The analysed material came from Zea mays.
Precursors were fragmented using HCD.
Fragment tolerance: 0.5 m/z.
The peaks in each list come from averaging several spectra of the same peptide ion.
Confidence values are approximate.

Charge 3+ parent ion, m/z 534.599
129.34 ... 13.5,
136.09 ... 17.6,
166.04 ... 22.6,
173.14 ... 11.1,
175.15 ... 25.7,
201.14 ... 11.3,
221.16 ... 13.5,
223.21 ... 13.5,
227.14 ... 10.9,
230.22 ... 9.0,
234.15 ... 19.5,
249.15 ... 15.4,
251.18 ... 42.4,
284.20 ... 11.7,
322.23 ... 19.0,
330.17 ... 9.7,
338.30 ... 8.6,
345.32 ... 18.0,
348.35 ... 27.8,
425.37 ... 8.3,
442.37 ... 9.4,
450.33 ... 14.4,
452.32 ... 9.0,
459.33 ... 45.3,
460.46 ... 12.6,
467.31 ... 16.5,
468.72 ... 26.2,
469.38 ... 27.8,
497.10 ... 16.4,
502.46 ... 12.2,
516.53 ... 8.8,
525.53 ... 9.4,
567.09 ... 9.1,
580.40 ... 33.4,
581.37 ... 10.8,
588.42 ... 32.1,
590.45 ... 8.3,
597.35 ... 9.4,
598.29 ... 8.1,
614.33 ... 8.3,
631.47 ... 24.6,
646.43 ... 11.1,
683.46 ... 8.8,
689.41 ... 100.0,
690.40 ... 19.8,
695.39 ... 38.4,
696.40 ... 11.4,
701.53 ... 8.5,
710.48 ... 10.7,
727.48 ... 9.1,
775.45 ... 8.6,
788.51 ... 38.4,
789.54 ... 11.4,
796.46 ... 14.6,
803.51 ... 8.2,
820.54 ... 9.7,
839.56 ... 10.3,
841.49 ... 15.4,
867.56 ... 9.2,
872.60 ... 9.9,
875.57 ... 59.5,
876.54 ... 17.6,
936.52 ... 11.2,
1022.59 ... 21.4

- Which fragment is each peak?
  175.15	y1
223.21	a2
230.22	y3++
251.18	b2
322.23	y2
338.30	b3
345.32	y5++
452.32	b4
459.33	y3
460.46	y3 isotope
580.40	b5
581.37	b5 isotope
588.42	y4
689.41	y5
690.40	y5 isotope
727.48	b6
788.51	y6
789.54	y6 isotope
796.46	b7-H2O
875.57	y7
876.54	y7 isotope
1022.59	y8

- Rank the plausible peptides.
  #1 IHSNQFSVTEHFR [0.99]